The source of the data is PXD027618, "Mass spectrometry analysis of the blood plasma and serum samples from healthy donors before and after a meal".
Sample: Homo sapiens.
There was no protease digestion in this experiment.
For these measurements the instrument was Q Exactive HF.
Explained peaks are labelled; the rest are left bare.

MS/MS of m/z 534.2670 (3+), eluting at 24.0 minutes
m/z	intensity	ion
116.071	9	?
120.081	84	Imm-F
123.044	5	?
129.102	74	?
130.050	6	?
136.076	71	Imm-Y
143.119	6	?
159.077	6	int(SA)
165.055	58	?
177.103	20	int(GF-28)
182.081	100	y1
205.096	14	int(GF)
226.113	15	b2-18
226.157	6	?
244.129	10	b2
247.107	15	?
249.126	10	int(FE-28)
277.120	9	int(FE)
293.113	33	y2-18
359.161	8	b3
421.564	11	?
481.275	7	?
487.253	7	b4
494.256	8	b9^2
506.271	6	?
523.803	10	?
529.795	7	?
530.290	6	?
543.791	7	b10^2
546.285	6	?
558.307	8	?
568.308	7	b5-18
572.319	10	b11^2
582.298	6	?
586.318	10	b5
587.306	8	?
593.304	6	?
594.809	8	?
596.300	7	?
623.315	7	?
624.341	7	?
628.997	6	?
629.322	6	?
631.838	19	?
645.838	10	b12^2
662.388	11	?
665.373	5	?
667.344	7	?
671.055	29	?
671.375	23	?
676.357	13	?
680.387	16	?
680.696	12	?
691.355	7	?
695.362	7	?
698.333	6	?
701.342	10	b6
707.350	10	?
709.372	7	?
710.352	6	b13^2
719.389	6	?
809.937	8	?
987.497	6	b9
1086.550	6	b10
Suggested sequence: DKDKVDKSAVGFEY
ID confidence: confident, 99%
Other contenders: none close
Modifications: none; Mass error: +0.7 ppm; Intensity explained: 49%; Bonds covered: 10 of 13; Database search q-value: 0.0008; Organism: Homo sapiens; Residues the ladder does not order: D1-K2, K7-A9